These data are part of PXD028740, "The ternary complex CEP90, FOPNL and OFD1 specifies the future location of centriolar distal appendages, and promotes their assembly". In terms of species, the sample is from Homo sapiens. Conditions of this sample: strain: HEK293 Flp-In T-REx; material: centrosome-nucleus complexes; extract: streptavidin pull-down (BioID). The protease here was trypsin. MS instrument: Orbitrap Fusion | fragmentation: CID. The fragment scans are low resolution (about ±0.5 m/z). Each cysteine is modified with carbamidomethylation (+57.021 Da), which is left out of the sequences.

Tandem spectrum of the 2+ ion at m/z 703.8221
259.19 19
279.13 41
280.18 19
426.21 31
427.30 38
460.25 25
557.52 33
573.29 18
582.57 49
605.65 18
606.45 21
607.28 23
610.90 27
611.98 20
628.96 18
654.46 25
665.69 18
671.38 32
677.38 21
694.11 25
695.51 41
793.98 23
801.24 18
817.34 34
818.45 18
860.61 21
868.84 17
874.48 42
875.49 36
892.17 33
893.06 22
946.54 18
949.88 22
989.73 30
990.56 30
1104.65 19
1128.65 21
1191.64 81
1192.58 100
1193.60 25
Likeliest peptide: SQSDDGPIM(ox)WVR
P(correct): 98%
Modifications: oxidation on M9
Elemental formula: C59H91N17O21S
Precursor mass error: +0.0 ppm
Share of listed intensity explained: 25%
Organism: Homo sapiens
Observed mass: 1405.630 Da
Matched peaks:
| m/z | ion |
|---|---|
| 460.25 | y3 +WVR |
| 607.28 | y4 +M(ox) |
| 817.34 | y6 +PI |
| 874.48 | y7 +G |
| 989.73 | y8 +D |
| 1104.65 | y9 +D |
| 1191.64 | y10 +S |
| 573.29 | b6-NH3 |
| 818.45 | y6 isotope |